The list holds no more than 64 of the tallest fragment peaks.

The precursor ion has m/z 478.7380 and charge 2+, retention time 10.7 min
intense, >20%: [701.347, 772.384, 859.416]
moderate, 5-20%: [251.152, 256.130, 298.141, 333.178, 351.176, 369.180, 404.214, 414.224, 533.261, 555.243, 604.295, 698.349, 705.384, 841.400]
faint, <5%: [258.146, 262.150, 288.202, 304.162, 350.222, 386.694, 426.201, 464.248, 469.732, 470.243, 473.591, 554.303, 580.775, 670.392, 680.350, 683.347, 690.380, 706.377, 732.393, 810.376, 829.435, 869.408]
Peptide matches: {"PSAPAEAGEK": "99%"}
PTMs: none
Formula: C40H65N11O16
Bonds covered: 7 of 9
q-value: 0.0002
From protein: 3-methyl-2-oxobutanoate hydroxymethyltransferase (panB, Q1DAN9)
Organism: Myxococcus xanthus
Precursor neutral mass: 955.461 Da
Matched peaks:
* 256.130 = b3
* 258.146 = y2-18
* 298.141 = int(PAE)
* 333.178 = y3
* 351.176 = y7^2
* 369.180 = int(APAE)
* 386.694 = y8^2
* 404.214 = y4
* 426.201 = int(PAEAG)
* 469.732 = p-18^2
* 533.261 = y5
* 555.243 = int(PAEAGE)
* 604.295 = y6
* 701.347 = y7
* 772.384 = y8
* 841.400 = y9-18
* 859.416 = y9

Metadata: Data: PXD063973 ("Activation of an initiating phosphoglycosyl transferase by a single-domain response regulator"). The sample under study is from Myxococcus xanthus DK 1622. Protein digestion was performed with trypsin. Fragmentation by HCD; spectra measured on Orbitrap Exploris 480.